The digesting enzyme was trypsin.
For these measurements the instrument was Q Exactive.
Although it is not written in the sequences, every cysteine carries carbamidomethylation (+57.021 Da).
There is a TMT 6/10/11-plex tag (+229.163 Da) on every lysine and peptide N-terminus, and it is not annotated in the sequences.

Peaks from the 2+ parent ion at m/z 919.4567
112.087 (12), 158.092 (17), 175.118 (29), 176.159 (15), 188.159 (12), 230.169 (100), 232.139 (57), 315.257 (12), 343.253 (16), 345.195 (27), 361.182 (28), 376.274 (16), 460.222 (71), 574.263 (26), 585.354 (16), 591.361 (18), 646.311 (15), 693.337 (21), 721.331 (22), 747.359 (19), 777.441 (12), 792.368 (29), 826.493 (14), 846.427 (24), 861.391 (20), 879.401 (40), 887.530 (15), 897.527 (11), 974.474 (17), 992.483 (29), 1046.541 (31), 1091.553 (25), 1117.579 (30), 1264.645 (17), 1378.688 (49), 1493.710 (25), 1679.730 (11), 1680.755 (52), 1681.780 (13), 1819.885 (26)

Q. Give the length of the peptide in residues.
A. The peptide is 15 residues long.

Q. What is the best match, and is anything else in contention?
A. DDNFASIVTGVEEGR 0.99

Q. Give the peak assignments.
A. {"whole tag": 230.169, "b2": 460.222, "y2": 232.139, "y13": 1378.688, "b6": 879.401, "y10": 1046.541, "y11": 1117.579, "b5": 792.368, "b7": 992.483, "y1": 175.118, "y3": 361.182, "b1": 345.195, "b3": 574.263, "y14": 1493.710, "b8": 1091.553, "y8": 846.427, "b4": 721.331, "a4": 693.337, "b6-H2O": 861.391, "y7": 747.359, "y12": 1264.645, "y1-NH3": 158.092, "b7-H2O": 974.474, "y6": 646.311, "immonium R-NH3": 112.087}

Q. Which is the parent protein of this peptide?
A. Sodium/potassium-transporting ATPase subunit alpha (NEMVEDRAFT_v1g186331, A7S6M1), residues 796 to 810 (other genes whose proteins hold it: 1).

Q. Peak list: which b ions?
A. b1, b2, b3, b4, b5, b6, b7 and b8.

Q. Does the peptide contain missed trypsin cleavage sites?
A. Missed cleavages: none.

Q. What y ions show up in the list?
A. y1, y2, y3, y6, y7, y8, y10, y11, y12, y13 and y14.